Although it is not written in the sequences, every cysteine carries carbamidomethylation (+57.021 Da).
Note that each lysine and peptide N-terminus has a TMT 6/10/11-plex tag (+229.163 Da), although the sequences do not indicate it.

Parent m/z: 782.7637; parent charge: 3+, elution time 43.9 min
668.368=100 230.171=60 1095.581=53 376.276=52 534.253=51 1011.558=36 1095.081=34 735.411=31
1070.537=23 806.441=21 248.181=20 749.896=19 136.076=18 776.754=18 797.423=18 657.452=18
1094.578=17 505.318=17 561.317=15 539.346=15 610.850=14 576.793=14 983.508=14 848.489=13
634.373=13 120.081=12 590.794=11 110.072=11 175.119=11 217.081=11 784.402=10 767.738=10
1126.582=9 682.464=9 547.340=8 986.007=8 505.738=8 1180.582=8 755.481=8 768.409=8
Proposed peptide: EEFKEVDYLTEEK - 0.99
Modifications: only the fixed ones
Molecular formula: C98[13C]12H171N18[15N]3O34
Calculated mass: 2345.2611 Da
Explained intensity: 56%
Bonds covered: 7 of 12
Observed mass: 2345.269 Da
Labelled peaks: y1 376.28; y2 505.32; y4 735.41; y5 848.49; y6 1011.56; y7 1126.58; b5 2+ 561.32; b6 2+ 610.85; b7 2+ 668.37; b8 2+ 749.90; b9 2+ 806.44; b12 2+ 986.01; b9-H2O 2+ 797.42; precursor-H2O 3+ 776.75; internal EFK 634.37; imm F 120.08; imm Y 136.08; cleaved tag 230.17

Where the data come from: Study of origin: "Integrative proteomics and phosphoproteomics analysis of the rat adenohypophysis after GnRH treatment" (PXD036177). Organism of origin: Rattus norvegicus. The sample: material: adenohypophysis; multiplexed conditions: negative control and GnRH (gonadorelin) treated. The sample was digested using trypsin. Precursors were fragmented using HCD; instrument: Q Exactive HF.